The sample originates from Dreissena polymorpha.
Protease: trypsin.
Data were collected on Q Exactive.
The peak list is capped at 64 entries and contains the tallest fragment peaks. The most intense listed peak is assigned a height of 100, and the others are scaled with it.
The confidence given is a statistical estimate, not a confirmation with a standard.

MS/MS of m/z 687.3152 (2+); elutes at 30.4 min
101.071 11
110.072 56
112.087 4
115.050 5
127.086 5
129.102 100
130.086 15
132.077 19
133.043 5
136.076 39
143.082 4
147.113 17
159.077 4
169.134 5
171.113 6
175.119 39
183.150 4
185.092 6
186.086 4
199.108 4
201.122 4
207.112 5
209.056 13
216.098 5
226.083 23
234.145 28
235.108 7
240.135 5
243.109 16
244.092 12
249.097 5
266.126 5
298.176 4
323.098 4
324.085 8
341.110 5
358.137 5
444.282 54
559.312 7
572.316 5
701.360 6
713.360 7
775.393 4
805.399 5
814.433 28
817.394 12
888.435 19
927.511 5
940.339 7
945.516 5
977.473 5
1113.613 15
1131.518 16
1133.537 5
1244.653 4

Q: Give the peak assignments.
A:
129.102,y1-H2O
444.282,y4
234.145,y2
226.083,b2-NH3
888.435,y8
147.113,y1
243.109,b2
1131.518,y10
130.086,y1-NH3
817.394,y7
101.071,imm(Q)
559.312,y5
341.110,b3-NH3
358.137,b3
298.176,internal-PLS

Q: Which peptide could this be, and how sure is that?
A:
#1 NQDQAEEDPLSK (0.99)